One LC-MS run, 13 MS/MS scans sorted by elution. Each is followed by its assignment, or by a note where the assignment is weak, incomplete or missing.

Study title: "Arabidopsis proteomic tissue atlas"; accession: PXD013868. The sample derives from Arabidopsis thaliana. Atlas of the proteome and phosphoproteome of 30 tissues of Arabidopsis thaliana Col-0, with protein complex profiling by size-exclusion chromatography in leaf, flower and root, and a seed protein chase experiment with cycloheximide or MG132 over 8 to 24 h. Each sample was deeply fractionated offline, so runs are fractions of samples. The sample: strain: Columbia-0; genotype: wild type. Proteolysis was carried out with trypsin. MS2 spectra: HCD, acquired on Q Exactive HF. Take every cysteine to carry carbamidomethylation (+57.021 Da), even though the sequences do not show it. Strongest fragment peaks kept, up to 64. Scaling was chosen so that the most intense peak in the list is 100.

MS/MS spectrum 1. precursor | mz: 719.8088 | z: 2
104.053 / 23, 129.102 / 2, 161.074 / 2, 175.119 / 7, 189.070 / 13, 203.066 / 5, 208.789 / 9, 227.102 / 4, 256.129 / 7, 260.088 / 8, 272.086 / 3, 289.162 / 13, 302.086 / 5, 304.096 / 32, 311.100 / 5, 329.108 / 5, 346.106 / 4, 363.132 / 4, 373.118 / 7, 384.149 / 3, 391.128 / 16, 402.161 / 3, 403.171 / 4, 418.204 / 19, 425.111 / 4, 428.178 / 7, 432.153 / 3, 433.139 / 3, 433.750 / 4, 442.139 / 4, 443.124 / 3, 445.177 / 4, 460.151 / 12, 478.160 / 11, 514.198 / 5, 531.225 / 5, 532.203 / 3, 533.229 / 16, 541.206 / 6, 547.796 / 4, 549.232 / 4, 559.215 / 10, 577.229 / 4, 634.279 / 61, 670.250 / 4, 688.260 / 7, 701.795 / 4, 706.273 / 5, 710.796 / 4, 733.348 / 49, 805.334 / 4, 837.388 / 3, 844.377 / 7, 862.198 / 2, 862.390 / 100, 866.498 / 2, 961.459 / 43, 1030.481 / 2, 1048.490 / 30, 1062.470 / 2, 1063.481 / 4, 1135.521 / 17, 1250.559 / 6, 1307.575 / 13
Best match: MGDSSVEVTDENR, 0.99
Precursor error: -0.8 ppm
Share of listed intensity explained: 80%
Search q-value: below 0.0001
Peaks accounted for: y1 at 175.119, y2 at 289.162, y3 at 418.204, y4 at 533.229, y5 at 634.279, y6 at 733.348, y7 at 862.390, y8 at 961.459, y9 at 1048.490, y10 at 1135.521, y11 at 1250.559, y12 at 1307.575, b2 at 189.070, b3 at 304.096, b4 at 391.128, b5 at 478.160, b6 at 577.229, b7 at 706.273, b8 at 805.334, y7-H2O at 844.377, y9-H2O at 1030.481, b4-H2O at 373.118, b5-H2O at 460.151, b6-H2O at 559.215, b7-H2O at 688.260, a2 at 161.074, a4 at 363.132, a6 at 549.232, int(DS) at 203.066, int(GDS) at 260.088, immonium M at 104.053

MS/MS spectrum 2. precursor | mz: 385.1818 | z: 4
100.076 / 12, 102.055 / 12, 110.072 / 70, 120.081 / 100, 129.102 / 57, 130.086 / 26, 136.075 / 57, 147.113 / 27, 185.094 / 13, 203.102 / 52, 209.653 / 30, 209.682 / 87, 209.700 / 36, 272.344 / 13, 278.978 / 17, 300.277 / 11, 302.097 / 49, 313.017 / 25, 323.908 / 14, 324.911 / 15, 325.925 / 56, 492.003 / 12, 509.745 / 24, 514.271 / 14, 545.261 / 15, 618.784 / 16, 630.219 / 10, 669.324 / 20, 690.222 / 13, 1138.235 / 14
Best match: ATEFAHETHGFYK, 0.90
Precursor error: -1.1 ppm
Share of listed intensity explained: 45%
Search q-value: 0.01
Peaks accounted for: y1 at 147.113, y4 at 514.271, y8++ at 509.745, y9++ at 545.261, y10++ at 618.784, y1-H2O at 129.102, y1-NH3 at 130.086, immonium E at 102.055, immonium H at 110.072, immonium F at 120.081, immonium Y at 136.075

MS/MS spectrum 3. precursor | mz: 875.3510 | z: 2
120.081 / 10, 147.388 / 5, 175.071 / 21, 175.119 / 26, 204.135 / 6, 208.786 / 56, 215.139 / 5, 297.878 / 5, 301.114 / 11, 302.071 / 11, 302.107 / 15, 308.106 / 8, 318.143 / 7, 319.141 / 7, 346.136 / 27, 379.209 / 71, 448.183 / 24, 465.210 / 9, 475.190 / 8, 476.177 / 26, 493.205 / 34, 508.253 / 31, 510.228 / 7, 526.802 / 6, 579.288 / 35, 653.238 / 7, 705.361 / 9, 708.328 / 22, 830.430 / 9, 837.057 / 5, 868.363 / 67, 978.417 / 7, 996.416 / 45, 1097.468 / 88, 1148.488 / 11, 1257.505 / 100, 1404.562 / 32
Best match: SSGNFCTQCEAEGFR, 0.99
Precursor error: -0.5 ppm
Share of listed intensity explained: 79%
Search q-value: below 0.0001
Peaks accounted for: y1 at 175.119, y3 at 379.209, y4 at 508.253, y5 at 579.288, y6 at 708.328, y7 at 868.363, y8 at 996.416, y9 at 1097.468, y10 at 1257.505, y11 at 1404.562, b2 at 175.071, b4 at 346.136, b5 at 493.205, b6 at 653.238, y8-H2O at 978.417, b5-H2O at 475.190, b5-NH3 at 476.177, a4 at 318.143, a5 at 465.210, int(FC) at 308.106, int(GNF) at 319.141, immonium F at 120.081

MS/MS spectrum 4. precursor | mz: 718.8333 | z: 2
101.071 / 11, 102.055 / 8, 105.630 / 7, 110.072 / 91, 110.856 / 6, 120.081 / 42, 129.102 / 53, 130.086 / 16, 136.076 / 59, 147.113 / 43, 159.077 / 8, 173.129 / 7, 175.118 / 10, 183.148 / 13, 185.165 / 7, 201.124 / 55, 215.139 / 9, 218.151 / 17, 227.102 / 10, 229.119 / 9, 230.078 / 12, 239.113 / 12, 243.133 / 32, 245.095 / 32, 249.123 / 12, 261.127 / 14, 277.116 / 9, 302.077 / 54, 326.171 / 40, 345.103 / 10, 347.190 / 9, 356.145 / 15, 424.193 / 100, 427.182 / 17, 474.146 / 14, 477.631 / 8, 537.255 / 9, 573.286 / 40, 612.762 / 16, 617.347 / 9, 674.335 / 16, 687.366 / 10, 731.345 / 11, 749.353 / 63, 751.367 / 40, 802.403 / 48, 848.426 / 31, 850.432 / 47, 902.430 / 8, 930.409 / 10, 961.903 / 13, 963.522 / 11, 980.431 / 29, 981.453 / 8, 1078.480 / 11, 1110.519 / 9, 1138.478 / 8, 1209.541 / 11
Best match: DNDEIVLM[+15.9949]DATGK, 0.90
Precursor error: +1.4 ppm
Share of listed intensity explained: 20%
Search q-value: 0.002
Protein's organism: Arabidopsis thaliana
Peaks accounted for: y1 at 147.113, y7 at 751.367, y8 at 850.432, y9 at 963.522, b2 at 230.078, b3 at 345.103, b4 at 474.146, y1-H2O at 129.102, y1-NH3 at 130.086, y7-CH4SO at 687.366, immonium E at 102.055

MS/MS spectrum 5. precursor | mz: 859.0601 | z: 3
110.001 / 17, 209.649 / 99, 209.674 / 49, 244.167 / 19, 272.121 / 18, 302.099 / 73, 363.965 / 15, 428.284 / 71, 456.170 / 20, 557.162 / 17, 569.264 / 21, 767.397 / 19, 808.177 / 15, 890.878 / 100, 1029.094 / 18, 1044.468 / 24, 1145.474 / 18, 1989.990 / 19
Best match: NPEDIIIPPQPTDHCQNDQSEK, 0.60
Peaks accounted for: y9 at 1145.474, y15++ at 890.878, b4 at 456.170, b5 at 569.264

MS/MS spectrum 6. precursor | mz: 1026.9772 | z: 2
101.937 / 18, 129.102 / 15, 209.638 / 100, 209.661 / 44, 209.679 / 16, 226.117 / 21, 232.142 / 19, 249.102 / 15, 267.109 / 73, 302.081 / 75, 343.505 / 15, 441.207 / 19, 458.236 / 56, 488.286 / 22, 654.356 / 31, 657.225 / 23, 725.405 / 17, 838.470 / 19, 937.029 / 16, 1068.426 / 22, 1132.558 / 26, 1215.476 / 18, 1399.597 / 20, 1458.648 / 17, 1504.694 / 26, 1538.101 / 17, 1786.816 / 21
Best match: HEMSGDVACLDIAPVPEGR, 0.90
Precursor error: -0.3 ppm
Share of listed intensity explained: 43%
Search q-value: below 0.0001
Peaks accounted for: y2 at 232.142, y4 at 458.236, y6 at 654.356, y7 at 725.405, y8 at 838.470, y17 at 1786.816, b2 at 267.109, b6 at 657.225, b11 at 1215.476, b13 at 1399.597, y4-NH3 at 441.207, b2-H2O at 249.102

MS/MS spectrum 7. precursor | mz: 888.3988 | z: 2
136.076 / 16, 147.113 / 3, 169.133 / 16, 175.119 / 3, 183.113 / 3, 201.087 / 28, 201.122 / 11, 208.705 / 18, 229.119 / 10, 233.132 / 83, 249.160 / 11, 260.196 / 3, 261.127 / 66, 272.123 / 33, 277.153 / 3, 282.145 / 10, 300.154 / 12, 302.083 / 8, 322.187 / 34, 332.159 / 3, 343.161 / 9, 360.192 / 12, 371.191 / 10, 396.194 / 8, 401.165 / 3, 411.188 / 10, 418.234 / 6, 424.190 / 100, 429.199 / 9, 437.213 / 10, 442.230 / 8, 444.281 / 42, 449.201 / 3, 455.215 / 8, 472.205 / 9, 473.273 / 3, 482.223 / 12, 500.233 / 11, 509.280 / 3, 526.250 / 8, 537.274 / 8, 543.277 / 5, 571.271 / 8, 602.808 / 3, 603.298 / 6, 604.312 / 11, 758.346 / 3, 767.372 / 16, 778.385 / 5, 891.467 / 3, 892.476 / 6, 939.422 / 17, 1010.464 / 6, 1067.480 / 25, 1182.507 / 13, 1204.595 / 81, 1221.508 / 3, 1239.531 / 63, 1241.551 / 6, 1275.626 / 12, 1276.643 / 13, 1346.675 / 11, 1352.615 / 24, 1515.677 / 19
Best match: M[+15.9949]IYLGDGAGDYCPSLK, 0.99
Precursor error: -4.3 ppm
Share of listed intensity explained: 57%
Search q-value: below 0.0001
Peaks accounted for: y1 at 147.113, y2 at 260.196, y4 at 444.281, y5 at 604.312, y6 at 767.372, y8 at 939.422, y9 at 1010.464, y10 at 1067.480, y11 at 1182.507, y12 at 1239.531, y13 at 1352.615, y14 at 1515.677, y14++ at 758.346, b2 at 261.127, b3 at 424.190, b4 at 537.274, b3-CH4SO at 360.192, b4-CH4SO at 473.273, a2 at 233.132, a3 at 396.194, a4 at 509.280, int(SL-H2O) at 183.113, int(SL) at 201.122, int(IY-CO) at 249.160, int(IY) at 277.153, int(LGDG) at 343.161, int(YLGD) at 449.201, immonium Y at 136.076
Probable second peptide in the scan: EVAEAAPSEINNIDFR [z=2] - y1 at 175.119, b2 at 229.119, b3 at 300.154, y2 at 322.187, b4 at 429.199, y3 at 437.213, b5 at 500.233, b6 at 571.271, y6 at 778.385, y7 at 891.467, y10 at 1204.595, y11 at 1275.626, y12 at 1346.675

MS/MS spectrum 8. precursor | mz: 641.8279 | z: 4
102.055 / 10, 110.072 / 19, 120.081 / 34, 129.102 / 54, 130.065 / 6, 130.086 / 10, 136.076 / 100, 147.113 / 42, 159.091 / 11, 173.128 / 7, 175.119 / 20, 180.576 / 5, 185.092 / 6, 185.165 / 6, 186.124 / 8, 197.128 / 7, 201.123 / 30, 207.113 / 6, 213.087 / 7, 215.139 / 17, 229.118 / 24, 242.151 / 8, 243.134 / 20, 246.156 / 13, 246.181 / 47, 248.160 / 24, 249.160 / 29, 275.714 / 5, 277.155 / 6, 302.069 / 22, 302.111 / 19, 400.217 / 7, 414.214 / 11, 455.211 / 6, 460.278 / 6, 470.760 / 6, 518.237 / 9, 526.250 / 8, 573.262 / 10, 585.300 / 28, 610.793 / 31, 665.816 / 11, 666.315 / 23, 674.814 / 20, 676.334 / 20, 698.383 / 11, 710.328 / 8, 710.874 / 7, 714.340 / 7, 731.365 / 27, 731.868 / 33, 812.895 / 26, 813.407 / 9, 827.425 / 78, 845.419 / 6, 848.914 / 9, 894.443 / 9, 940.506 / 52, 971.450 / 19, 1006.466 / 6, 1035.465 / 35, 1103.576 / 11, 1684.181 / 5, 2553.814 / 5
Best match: GREEILELYLQGKPM[+15.9949]SEDVDVK, 0.99
Precursor error: -0.6 ppm
Share of listed intensity explained: 65%
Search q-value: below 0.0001
Peaks accounted for: y1 at 147.113, y2 at 246.181, y4 at 460.278, y9 at 1035.465, y9++ at 518.237, y11++ at 610.793, y12++ at 674.814, y13++ at 731.365, y14++ at 812.895, b5 at 585.300, b6 at 698.383, b7 at 827.425, b7++ at 414.214, b8 at 940.506, b8++ at 470.760, b9 at 1103.576, y1-H2O at 129.102, y1-NH3 at 130.086, y12-H2O++ at 665.816, y12-NH3++ at 666.315, int(GK) at 186.124, int(EI-CO) at 215.139, int(LQ) at 242.151, int(EI) at 243.134, int(LY-CO) at 249.160, int(LY) at 277.155, immonium E at 102.055, immonium Y at 136.076, y13++ iso1 at 731.868

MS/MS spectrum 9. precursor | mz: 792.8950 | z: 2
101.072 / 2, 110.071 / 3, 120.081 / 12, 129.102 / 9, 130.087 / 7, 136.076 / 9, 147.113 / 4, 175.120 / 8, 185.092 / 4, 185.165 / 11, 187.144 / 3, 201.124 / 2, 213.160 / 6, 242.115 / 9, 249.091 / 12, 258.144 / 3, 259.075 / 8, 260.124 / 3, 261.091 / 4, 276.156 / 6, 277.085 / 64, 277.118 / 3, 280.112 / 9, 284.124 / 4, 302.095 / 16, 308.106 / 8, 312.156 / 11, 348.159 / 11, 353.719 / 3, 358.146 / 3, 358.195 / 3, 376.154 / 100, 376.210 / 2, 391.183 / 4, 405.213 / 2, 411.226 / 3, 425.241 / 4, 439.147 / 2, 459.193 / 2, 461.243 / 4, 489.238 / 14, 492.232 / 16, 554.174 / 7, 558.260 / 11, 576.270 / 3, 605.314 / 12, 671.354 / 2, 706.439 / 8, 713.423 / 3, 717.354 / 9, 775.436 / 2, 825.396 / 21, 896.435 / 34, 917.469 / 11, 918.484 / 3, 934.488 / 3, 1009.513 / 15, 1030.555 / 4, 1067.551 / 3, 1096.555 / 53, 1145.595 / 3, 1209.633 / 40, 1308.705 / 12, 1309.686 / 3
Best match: M[+15.9949]EVISIAGYITDEK, 0.99
Precursor error: +0.1 ppm
Share of listed intensity explained: 76%
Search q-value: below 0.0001
Peaks accounted for: y1 at 147.113, y2 at 276.156, y3 at 391.183, y4 at 492.232, y5 at 605.314, y7 at 825.396, y8 at 896.435, y9 at 1009.513, y10 at 1096.555, y11 at 1209.633, y12 at 1308.705, b2 at 277.085, b3 at 376.154, b4 at 489.238, b5 at 576.270, y1-H2O at 129.102, y1-NH3 at 130.087, y2-H2O at 258.144, b2-H2O at 259.075, b3-CH4SO at 312.156, b3-H2O at 358.146, b4-CH4SO at 425.241, b5-H2O at 558.260, a2 at 249.091, a3 at 348.159, a4 at 461.243, int(VI-CO) at 185.165, int(IS) at 201.124, int(VI) at 213.160, int(IAGY) at 405.213, immonium Y at 136.076

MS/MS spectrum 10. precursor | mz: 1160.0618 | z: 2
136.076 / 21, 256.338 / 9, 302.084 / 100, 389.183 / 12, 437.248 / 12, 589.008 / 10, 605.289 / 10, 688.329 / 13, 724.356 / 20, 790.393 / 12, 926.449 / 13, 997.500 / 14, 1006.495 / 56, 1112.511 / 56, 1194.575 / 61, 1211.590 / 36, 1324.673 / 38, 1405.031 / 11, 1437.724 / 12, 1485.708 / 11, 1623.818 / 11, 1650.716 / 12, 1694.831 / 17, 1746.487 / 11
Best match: GSYPGYAGELLVDATTGGSYNVK, 0.90
Precursor error: +1.0 ppm
Share of listed intensity explained: 61%
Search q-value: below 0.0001
Peaks accounted for: y7 at 724.356, y9 at 926.449, y10 at 997.500, y11 at 1112.511, y12 at 1211.590, y13 at 1324.673, y14 at 1437.724, y16 at 1623.818, y17 at 1694.831, y20++ at 1006.495, y12-NH3 at 1194.575, immonium Y at 136.076

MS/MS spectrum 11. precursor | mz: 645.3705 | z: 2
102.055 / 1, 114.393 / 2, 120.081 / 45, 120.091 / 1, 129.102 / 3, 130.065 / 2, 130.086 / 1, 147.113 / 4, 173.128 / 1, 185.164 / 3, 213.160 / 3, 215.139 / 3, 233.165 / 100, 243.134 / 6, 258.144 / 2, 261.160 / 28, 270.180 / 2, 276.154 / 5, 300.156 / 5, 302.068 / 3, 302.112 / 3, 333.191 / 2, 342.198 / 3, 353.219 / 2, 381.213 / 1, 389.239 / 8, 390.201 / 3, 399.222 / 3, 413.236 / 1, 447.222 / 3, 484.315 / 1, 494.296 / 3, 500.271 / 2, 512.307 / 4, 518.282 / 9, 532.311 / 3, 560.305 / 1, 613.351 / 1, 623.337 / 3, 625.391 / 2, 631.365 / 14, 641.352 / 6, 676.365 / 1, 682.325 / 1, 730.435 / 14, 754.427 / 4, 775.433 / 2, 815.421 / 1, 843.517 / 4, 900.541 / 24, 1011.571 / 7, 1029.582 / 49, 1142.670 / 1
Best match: FIEGLVLEIEK, 0.99
Precursor error: -1.1 ppm
Share of listed intensity explained: 87%
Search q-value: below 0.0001
Peaks accounted for: y1 at 147.113, y2 at 276.154, y3 at 389.239, y4 at 518.282, y5 at 631.365, y6 at 730.435, y7 at 843.517, y8 at 900.541, y9 at 1029.582, y10 at 1142.670, b2 at 261.160, b3 at 390.201, b4 at 447.222, b5 at 560.305, y1-H2O at 129.102, y1-NH3 at 130.086, y2-H2O at 258.144, y4-H2O at 500.271, y5-H2O at 613.351, y9-H2O at 1011.571, a2 at 233.165, a5 at 532.311, int(LV-CO) at 185.164, int(LV) at 213.160, int(IE-CO) at 215.139, int(IE) at 243.134, int(GLV) at 270.180, int(IEG) at 300.156, int(EGLV) at 399.222, int(IEGL) at 413.236, immonium E at 102.055, immonium F at 120.081

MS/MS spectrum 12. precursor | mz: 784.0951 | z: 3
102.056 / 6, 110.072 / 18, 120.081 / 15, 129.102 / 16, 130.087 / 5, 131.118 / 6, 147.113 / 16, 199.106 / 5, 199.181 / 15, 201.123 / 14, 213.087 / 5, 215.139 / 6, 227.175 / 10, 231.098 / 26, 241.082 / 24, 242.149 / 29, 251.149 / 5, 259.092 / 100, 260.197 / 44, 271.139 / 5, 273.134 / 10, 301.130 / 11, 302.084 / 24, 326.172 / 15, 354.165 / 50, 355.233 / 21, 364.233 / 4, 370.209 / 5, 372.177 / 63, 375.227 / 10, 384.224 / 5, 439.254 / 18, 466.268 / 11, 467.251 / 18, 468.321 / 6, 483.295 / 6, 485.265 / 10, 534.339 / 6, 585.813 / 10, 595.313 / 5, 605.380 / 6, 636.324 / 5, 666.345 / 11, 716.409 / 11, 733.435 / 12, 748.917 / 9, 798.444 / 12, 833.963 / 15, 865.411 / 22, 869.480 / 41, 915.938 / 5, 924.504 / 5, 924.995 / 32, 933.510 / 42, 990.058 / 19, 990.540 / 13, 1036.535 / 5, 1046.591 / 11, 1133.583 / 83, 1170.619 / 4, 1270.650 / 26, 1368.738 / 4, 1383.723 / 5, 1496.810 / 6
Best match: EELIQAAVLLHPSFVNVDDIK, 0.99
Precursor error: +2.3 ppm
Share of listed intensity explained: 78%
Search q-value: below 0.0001
Peaks accounted for: y1 at 147.113, y2 at 260.197, y3 at 375.227, y9 at 1036.535, y10 at 1133.583, y11 at 1270.650, y12 at 1383.723, y13 at 1496.810, y13++ at 748.917, y14++ at 798.444, y15++ at 833.963, y16++ at 869.480, y17++ at 933.510, y18++ at 990.058, y19++ at 1046.591, b2 at 259.092, b3 at 372.177, b4 at 485.265, y1-H2O at 129.102, y1-NH3 at 130.087, y17-H2O++ at 924.504, y17-NH3++ at 924.995, b2-H2O at 241.082, b3-H2O at 354.165, b4-H2O at 467.251, b5-H2O at 595.313, b6-H2O at 666.345, a1 at 102.056, a2 at 231.098, int(LI-CO) at 199.181, int(LI) at 227.175, int(IQ) at 242.149, int(LH) at 251.149, int(QAA) at 271.139, int(LIQ) at 355.233, int(LLH) at 364.233, int(QAAV) at 370.209, int(IQAA) at 384.224, immonium H at 110.072, immonium F at 120.081

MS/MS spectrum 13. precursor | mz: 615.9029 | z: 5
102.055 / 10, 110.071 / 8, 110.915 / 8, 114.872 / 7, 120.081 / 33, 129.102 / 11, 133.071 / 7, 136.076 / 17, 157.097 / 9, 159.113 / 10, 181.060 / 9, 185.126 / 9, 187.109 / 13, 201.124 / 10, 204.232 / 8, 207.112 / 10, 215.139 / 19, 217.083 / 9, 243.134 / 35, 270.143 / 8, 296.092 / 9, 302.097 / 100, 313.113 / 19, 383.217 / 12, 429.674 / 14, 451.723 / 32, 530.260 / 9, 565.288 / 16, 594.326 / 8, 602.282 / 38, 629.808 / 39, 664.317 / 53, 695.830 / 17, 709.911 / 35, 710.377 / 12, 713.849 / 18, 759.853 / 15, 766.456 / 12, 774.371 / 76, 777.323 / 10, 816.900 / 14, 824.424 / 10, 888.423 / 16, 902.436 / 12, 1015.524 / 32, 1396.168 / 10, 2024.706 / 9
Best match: KGHSYSEIINESVIESVDSLNPFM[+15.9949]HAR, 0.90
Precursor error: +0.4 ppm
Share of listed intensity explained: 62%
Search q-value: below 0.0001
Protein's organism: Arabidopsis thaliana
Peaks accounted for: y3 at 383.217, y4 at 530.260, y6 at 774.371, y7 at 888.423, y10++ at 602.282, y13++ at 759.853, b8 at 902.436, b8++ at 451.723, b9 at 1015.524, b10++ at 565.288, b11++ at 629.808, y6-CH4SO at 710.377, y7-CH4SO at 824.424, b12-H2O++ at 664.317, b13-H2O++ at 713.849, int(SV-CO) at 159.113, int(SV) at 187.109, int(SL) at 201.124, int(EI-CO) at 215.139, int(SE) at 217.083, int(EI) at 243.134, immonium E at 102.055, immonium H at 110.071, immonium F at 120.081, immonium Y at 136.076